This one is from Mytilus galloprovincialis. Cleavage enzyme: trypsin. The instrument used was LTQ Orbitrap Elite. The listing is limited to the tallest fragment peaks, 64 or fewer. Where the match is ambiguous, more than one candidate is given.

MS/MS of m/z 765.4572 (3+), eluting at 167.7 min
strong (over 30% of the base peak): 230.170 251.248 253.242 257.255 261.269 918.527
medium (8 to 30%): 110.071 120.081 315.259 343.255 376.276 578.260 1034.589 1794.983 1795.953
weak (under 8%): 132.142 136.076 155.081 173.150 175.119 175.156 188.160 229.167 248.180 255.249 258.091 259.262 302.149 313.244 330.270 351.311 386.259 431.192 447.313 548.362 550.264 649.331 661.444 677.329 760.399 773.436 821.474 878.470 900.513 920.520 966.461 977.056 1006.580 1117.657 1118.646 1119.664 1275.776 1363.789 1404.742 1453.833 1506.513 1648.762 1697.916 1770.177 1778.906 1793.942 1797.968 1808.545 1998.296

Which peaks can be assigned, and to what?
mz,ion
376.276,y1
447.313,y2
548.362,y3
661.444,y4
821.474,y5
918.527,y6
1275.776,y7
343.255,b1
773.436,b5
900.513,y6-H2O
315.259,a1
302.149,int(PGF)
431.192,int(PGFE)
578.260,int(PGFEF)
677.329,int(PGFEFV)
120.081,imm F
230.170,whole tag

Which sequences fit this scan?
(tmt)-IPGFEFVK(tmt)PC(cam)LTAK(tmt)
Confidence: confident
Other possibilities: -

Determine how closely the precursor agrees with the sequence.
We calculate m/z 765.4565, so the error is +0.9 ppm.

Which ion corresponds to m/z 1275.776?
The peak at m/z 1275.776 is assigned to y7, which represents the last 7 residues (KPCLTAK), charge 1+.

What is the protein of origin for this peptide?
Arginase (MGAL_10B028236, A0A8B6BH93), residues 162 to 175.